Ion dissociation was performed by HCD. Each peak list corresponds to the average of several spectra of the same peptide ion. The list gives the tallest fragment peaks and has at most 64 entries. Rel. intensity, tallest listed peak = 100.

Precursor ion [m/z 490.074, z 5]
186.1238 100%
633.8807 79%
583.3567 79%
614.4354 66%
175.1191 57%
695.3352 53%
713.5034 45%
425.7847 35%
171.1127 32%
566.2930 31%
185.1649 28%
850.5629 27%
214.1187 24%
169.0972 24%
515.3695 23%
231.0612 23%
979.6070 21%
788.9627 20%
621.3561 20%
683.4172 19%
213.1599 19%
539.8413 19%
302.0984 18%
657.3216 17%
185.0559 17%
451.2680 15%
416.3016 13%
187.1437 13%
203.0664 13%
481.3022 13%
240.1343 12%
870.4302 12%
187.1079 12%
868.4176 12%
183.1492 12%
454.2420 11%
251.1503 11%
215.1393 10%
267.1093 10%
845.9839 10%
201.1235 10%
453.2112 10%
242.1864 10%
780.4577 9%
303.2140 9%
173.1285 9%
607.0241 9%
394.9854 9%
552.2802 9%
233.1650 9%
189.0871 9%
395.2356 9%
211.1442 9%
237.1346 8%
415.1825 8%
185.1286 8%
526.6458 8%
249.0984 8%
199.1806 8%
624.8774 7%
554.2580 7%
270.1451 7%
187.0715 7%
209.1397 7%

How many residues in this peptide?
Length: 22 residues.

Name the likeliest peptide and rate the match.
NVDDALKNPNVTSVEHVVVLKR [very strong]

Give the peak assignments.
{"169.10": "int. SV-H2O", "173.13": "int. VT-CO", "175.12": "y1", "185.13": "int. AL", "185.16": "int. VL-CO", "186.12": "a2", "187.07": "int. DA", "187.11": "int. SV", "189.09": "int. TS", "201.12": "int. VT", "203.07": "int. DD-CO", "209.14": "int. HV-CO", "213.16": "int. VL", "214.12": "b2", "231.06": "int. DD", "237.13": "int. HV", "242.19": "int. LK", "249.10": "int. EH-H2O", "267.11": "int. EH", "302.10": "int. DDA", "303.21": "y2", "415.18": "int. DDAL", "416.30": "y3", "425.78": "y7++", "453.21": "int. SVEH", "454.24": "int. KNPN", "481.30": "y8-H2O++", "515.37": "y4", "539.84": "y9++", "583.36": "y10++", "607.02": "y16+++", "614.44": "y5", "624.88": "y11-H2O++", "633.88": "y11++", "683.42": "y12++", "713.50": "y6", "788.96": "y14++", "845.98": "y15++", "850.56": "y7", "870.43": "b8", "979.61": "y8"}

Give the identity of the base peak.
The peak at m/z 186.1238 is a2: the first 2 residues (NV), charge 1+, minus CO.